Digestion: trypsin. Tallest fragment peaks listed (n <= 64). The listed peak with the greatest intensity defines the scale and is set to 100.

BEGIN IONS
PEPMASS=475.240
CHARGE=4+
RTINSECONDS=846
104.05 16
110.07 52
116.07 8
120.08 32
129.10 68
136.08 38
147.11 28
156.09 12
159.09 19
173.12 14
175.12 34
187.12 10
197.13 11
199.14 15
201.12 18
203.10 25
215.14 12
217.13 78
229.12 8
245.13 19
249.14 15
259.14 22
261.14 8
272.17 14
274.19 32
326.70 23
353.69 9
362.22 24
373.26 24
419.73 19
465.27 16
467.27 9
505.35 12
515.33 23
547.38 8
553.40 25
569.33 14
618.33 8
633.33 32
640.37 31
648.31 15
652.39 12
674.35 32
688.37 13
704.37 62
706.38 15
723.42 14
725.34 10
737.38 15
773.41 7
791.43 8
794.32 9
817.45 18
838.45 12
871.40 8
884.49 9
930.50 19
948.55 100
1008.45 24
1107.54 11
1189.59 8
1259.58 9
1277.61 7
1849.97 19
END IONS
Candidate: ITHEQDFHVTSETVVR - firm
Chemical formula: C82H128N24O28 | Matched intensity: 21% | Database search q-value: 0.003 | Precursor neutral mass: 1896.931 Da | Stretches of unproven order: I1-T2, H3-F7, T10-S11, E12-T13
Labelled peaks:
ion	m/z
H immonium	110.07
y1	175.12
F immonium	120.08
y2	274.19
b8	1008.45
y3	373.26
b11^2+	648.31
b2	215.14
b2-18	197.13
b9	1107.54
y7	791.43
b7	871.40
y7-18	773.41
b11-18	1277.61